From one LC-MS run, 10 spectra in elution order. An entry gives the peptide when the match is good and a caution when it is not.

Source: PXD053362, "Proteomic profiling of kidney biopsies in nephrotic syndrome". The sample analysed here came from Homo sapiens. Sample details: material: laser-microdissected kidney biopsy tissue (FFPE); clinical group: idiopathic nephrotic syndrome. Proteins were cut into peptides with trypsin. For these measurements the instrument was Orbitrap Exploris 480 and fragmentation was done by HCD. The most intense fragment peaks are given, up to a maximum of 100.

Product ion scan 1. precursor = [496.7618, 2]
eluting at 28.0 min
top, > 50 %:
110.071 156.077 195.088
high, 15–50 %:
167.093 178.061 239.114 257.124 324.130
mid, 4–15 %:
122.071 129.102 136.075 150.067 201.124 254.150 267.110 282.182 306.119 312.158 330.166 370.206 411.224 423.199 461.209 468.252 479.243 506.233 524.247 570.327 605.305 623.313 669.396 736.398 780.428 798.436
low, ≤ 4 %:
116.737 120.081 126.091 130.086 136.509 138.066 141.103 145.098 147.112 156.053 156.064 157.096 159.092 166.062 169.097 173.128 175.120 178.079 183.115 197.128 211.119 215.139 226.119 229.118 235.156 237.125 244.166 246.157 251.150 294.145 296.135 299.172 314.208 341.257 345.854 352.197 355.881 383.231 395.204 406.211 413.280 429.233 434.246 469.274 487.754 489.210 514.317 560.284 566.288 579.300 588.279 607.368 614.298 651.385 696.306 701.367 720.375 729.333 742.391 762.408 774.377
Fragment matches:
y1+: 156.077
b2+: 195.088
imm. H: 110.071
b3+: 324.130
y2+: 257.124
a2+: 167.093
y2-H2O+: 239.114
y3+: 370.206
y7+: 798.436
b3-H2O+: 306.119
b6-H2O+: 605.305
y6+: 669.396
b5-H2O+: 506.233
b6+: 623.313
VT internal: 201.124
b4+: 423.199
b5+: 524.247
y5+: 570.327
EVT internal: 330.166
y7-H2O+: 780.428
b7+: 736.398
y8++: 468.252
b6++: 312.158
HE internal: 267.110
a3+: 296.135
VT-CO internal: 173.128
y4+: 469.274
y3-H2O+: 352.197
a4+: 395.204
TVL internal: 314.208
LT internal: 215.139
EVTV internal: 429.233
LT-H2O internal: 197.128
precursor-H2O++: 487.754
VT-H2O internal: 183.115
y6-H2O+: 651.385
EV internal: 229.118
y1-H2O+: 138.066
Rank 1: GHEVTVLTH
Est. probability: 99%
Other candidates: -
PTMs: none | Taxon: Homo sapiens

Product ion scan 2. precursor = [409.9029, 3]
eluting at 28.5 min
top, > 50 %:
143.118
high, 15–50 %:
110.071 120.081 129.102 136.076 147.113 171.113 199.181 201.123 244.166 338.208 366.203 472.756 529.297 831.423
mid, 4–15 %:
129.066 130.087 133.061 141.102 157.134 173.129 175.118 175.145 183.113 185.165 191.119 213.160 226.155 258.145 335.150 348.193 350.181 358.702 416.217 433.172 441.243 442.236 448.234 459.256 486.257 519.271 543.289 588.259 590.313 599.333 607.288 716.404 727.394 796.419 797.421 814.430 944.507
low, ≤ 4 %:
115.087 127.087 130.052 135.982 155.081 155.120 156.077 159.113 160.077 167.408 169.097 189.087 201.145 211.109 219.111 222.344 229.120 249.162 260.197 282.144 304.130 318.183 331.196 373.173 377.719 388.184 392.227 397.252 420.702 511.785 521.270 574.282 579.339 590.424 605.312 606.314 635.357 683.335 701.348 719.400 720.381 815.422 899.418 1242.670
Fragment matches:
a2+: 143.118
y9++: 529.297
y2+: 244.166
y8++: 472.756
b2+: 171.113
y1-H2O+: 129.102
y7+: 831.423
y1+: 147.113
y7++: 416.217
y1-NH3+: 130.087
y4+: 459.256
y2-H2O+: 226.155
y8+: 944.507
y4-NH3+: 442.236
y6++: 358.702
y4-H2O+: 441.243
IDK[Methyl]D internal: 486.257
DK[Methyl]D internal: 373.173
y3+: 331.196
y5+: 574.282
Rank 1: AVLIDK[Methyl]DQSPK
Est. probability: 85%
Other candidates: -
PTMs: methylation on K6 | Taxon: Homo sapiens

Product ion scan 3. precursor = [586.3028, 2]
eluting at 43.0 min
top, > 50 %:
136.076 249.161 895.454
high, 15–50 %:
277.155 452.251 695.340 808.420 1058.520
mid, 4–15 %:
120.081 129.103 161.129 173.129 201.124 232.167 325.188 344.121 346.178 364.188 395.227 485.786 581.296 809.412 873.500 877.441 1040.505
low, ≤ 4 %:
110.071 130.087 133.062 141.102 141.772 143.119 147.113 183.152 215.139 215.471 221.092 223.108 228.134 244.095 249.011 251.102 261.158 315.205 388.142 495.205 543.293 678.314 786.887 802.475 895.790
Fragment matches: -
Rank 1: none found

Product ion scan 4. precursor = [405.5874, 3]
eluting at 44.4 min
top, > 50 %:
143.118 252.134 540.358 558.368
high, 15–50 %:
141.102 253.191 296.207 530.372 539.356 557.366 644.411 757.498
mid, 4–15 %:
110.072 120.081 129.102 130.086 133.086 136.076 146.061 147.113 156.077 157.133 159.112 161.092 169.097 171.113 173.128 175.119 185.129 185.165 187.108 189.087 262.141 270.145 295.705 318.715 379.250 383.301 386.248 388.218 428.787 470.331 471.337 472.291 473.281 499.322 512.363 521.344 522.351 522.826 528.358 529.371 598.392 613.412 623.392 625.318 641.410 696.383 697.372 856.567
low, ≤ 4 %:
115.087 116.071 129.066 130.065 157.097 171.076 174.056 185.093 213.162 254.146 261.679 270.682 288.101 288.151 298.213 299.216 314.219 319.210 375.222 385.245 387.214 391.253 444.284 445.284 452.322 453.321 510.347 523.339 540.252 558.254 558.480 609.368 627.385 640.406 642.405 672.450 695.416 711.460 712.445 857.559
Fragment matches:
a2+: 143.118
y4+: 530.372
y5+: 644.411
y6+: 757.498
y1-H2O+: 129.102
y1+: 147.113
b2+: 171.113
y1-NH3+: 130.086
y8++: 472.291
y7++: 428.787
y6++: 379.250
y9++: 522.826
y7+: 856.567
y5-NH3+: 627.385
b3-H2O+: 254.146
Rank 1: GLTSVINQK[Methyl]LK
Est. probability: 85%
Other candidates: -
PTMs: methylation on K9 | Taxon: Homo sapiens

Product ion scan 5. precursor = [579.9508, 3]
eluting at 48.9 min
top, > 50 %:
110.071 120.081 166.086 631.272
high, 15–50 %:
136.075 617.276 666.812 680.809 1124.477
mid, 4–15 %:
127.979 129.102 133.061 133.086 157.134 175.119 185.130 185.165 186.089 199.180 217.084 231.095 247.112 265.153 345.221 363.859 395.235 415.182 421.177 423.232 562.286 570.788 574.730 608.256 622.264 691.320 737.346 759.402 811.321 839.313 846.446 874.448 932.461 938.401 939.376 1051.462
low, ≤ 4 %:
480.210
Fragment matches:
imm. F: 120.081
y1+: 166.086
b11++: 631.272
imm. H: 110.071
b10+: 1124.477
b12++: 680.809
a2+: 157.134
b4+: 423.232
b13++: 737.346
y2+: 265.153
b11-H2O++: 622.264
b2+: 185.130
Rank 1: LATHPSC[Carbamidomethyl]NNEHVIVF
Est. probability: 99%
Other candidates: -
PTMs: carbamidomethylation on C7 | Taxon: Homo sapiens

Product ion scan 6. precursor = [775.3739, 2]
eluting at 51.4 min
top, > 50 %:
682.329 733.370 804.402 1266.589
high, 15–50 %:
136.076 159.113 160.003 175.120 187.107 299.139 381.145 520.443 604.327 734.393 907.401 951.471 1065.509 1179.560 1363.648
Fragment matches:
y7+: 804.402
y12++: 682.329
y11+: 1266.589
y6+: 733.370
y8+: 951.471
a2+: 159.113
y5+: 604.327
y12+: 1363.648
y9+: 1065.509
b2+: 187.107
y1+: 175.120
y10+: 1179.560
Rank 1: SVPSNNFAEGC[Carbamidomethyl]VLR
Est. probability: 99%
Other candidates: -
PTMs: carbamidomethylation on C11 | Taxon: Homo sapiens

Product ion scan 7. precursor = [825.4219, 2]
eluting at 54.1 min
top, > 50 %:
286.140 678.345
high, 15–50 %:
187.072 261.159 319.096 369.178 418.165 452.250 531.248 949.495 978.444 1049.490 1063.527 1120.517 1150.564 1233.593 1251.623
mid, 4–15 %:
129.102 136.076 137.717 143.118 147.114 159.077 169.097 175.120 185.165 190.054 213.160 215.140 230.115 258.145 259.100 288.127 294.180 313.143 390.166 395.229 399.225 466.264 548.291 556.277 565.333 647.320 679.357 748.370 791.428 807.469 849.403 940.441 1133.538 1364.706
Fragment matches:
y5+: 678.345
b3+: 286.140
y11+: 1251.623
b2+: 187.072
y11-H2O+: 1233.593
y10+: 1150.564
y8+: 949.495
PDK[Formyl] internal: 369.178
y9+: 1063.527
y12+: 1364.706
y1+: 147.114
y1-H2O+: 129.102
a2+: 159.077
y6+: 791.428
b4+: 399.225
imm. Y: 136.076
y3+: 466.264
a3+: 258.145
VI-CO internal: 185.165
VI internal: 213.160
y10-NH3+: 1133.538
IT internal: 215.140
Rank 1: DAVITSNGTLPDK[Formyl]YK
Est. probability: 90%
Other candidates: -
PTMs: formylation on K13 | Taxon: Homo sapiens

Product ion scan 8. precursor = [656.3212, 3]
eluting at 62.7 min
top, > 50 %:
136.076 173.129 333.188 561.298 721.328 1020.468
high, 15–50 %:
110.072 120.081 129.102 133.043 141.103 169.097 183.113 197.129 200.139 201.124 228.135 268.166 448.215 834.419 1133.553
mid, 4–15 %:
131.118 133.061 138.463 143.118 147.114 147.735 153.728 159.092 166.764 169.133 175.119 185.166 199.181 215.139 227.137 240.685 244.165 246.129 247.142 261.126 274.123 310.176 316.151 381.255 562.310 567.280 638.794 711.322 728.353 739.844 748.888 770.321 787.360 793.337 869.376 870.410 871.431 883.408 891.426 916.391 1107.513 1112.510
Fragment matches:
y6+: 721.328
b8+: 1020.468
imm. Y: 136.076
y3+: 333.188
y5+: 561.298
a2+: 200.139
y4+: 448.215
y7+: 834.419
b2+: 228.135
b9+: 1133.553
imm. C(cam): 133.043
y14++: 870.410
y1+: 175.119
b7+: 891.426
b6+: 728.353
LC[Carbamidomethyl] internal: 274.123
b9++: 567.280
b6-NH3+: 711.322
y12++: 748.888
LC[Carbamidomethyl]-CO internal: 246.129
Rank 1: NLNEK[Methyl]DYELLC[Carbamidomethyl]LDGTR
Est. probability: 55%
Other candidates: NLNEKD[Methyl]YELLC[Carbamidomethyl]LDGTR (prob. 20%); NLNE[Methyl]KDYELLC[Carbamidomethyl]LDGTR (prob. 10%)
Taxon: Homo sapiens

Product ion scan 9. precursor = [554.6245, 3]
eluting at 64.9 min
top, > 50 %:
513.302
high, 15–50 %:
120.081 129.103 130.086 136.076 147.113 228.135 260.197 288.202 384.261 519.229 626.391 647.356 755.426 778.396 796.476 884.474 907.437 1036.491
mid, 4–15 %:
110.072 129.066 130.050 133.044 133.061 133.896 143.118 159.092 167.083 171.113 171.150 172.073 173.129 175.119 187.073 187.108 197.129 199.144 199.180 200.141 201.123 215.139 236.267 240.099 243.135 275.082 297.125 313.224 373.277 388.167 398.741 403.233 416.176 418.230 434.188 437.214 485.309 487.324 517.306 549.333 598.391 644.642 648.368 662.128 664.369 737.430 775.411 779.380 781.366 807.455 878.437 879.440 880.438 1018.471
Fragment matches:
b5+: 513.302
y1+: 147.113
b6+: 626.391
b7+: 755.426
y5+: 647.356
y6+: 778.396
y1-H2O+: 129.103
y8+: 1036.491
y1-NH3+: 130.086
b8+: 884.474
y2+: 260.197
y7+: 907.437
NI internal: 228.135
b4+: 384.261
C[Carbamidomethyl]N internal: 275.082
C[Carbamidomethyl]NI internal: 388.167
NI-CO internal: 200.141
EI internal: 243.135
a5+: 485.309
a6+: 598.391
AV internal: 171.113
AV-CO internal: 143.118
EI-CO internal: 215.139
y8-H2O+: 1018.471
y4+: 487.324
imm. C(cam): 133.044
b3+: 313.224
b2-NH3+: 197.129
y3+: 373.277
Rank 1: K[Methyl]AVAEIEEMC[Carbamidomethyl]NILK
Est. probability: 85%
Other candidates: -
PTMs: methylation on K1 and carbamidomethylation on C10 | Taxon: Homo sapiens

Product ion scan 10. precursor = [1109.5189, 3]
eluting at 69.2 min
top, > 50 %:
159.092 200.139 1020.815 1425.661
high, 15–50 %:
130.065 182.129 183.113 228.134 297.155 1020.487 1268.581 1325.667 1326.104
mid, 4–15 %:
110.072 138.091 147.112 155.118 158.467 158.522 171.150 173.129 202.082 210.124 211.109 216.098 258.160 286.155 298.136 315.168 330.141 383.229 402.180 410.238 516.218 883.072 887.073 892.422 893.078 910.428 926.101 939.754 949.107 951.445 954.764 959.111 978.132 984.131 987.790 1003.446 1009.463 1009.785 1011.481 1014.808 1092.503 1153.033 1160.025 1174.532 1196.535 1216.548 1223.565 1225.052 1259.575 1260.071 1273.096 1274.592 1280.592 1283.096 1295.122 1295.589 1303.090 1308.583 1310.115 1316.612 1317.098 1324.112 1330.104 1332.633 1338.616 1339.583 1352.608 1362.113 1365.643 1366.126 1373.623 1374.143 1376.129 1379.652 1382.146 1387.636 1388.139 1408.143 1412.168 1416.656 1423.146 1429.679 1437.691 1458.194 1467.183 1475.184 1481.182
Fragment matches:
y22++ isotope: 1260.071
y26+++: 987.790
imm. H: 110.072
y26++: 1481.182
b26++: 1467.183
y22++: 1259.575
b23++: 1273.096
y23++: 1324.112
y25++: 1437.691
y1+: 147.112
Rank 1: LHNSLNEKSIEDFISC[Carbamidomethyl]LDSAAEAC[Carbamidomethyl]DIM[Oxidation]VK picked at isotope +1
Est. probability: 35%
Other candidates: SLEHPSGPSDTATDDKMTVFQTTMC[Carbamidomethyl]SILTR (prob. 15%)